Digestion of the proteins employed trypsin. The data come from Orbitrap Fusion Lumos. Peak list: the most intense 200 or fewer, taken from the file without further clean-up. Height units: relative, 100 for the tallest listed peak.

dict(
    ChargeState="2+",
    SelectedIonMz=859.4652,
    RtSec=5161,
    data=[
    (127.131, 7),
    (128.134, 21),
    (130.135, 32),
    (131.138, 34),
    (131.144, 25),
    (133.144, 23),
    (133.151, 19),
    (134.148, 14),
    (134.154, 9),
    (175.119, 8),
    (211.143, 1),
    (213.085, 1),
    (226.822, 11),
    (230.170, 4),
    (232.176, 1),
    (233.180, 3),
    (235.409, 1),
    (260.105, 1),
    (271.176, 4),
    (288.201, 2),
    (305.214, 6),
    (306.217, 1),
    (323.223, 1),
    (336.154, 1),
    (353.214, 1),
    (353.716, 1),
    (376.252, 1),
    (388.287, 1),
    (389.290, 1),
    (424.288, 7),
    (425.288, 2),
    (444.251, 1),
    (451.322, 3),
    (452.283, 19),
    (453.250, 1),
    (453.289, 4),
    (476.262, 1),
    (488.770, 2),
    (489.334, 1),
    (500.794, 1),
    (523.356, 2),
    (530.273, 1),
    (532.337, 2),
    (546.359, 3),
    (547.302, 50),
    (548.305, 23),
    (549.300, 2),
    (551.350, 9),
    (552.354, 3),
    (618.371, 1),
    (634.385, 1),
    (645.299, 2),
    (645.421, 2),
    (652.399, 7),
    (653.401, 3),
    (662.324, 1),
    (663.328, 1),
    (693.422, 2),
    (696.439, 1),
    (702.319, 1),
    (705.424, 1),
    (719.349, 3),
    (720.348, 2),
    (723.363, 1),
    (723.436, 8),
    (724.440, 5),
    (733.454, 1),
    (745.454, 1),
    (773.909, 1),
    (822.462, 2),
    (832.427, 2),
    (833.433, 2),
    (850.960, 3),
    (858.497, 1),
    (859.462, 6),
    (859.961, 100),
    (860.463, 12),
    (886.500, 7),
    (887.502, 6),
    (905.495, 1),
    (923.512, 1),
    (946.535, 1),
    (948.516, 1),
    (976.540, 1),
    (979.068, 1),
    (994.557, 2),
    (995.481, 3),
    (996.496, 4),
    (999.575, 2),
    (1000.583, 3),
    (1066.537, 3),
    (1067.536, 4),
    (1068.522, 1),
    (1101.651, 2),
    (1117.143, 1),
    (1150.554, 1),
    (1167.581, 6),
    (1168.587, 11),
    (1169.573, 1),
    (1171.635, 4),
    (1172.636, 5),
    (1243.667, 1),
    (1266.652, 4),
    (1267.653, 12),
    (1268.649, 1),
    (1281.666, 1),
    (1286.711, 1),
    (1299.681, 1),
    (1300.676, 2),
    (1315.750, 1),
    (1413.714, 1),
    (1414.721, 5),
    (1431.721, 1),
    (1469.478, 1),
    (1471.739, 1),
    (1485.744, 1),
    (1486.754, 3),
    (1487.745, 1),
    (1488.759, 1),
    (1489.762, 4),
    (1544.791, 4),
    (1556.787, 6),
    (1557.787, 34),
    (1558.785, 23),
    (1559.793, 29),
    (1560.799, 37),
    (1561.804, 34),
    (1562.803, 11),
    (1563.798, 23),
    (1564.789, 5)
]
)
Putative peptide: [+304.2071]-FVTAYLGDAGMLR 0.99
Mods: a TMTpro tag on the N-terminus | Calculated mass: 1716.9194 Da | Mass error: -2.0 ppm | Explained intensity: 49% | Bond coverage: 12 of 12 | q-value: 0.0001
What each peak is:
127.131  tag reporter
128.134  tag reporter
130.135  tag reporter
131.138  tag reporter
131.144  tag reporter
133.144  tag reporter
133.151  tag reporter
134.148  tag reporter
134.154  tag reporter
175.119  y1
260.105  int(AGM)
271.176  y2-NH3
288.201  y2
305.214  tag ion
306.217  tag ion isotope
336.154  int(TAY)
424.288  a1
425.288  a1 isotope
452.283  b1
453.289  b1 isotope
476.262  y4
523.356  a2
530.273  y5-NH3
547.302  y5
548.305  y5 isotope
551.350  b2
552.354  b2 isotope
634.385  b3-H2O
645.299  y6-NH3
652.399  b3
653.401  b3 isotope
662.324  y6
702.319  y7-NH3
705.424  b4-H2O
719.349  y7
720.348  y7 isotope
723.436  b4
724.440  b4 isotope
832.427  y8
833.433  y8 isotope
850.960  precursor-NH3++
858.497  a5
859.462  precursor++
886.500  b5
887.502  b5 isotope
995.481  y9
999.575  b6
1000.583  b6 isotope
1066.537  y10
1150.554  y11-NH3
1167.581  y11
1171.635  b8
1172.636  b8 isotope
1266.652  y12
1281.666  b10-H2O
1299.681  b10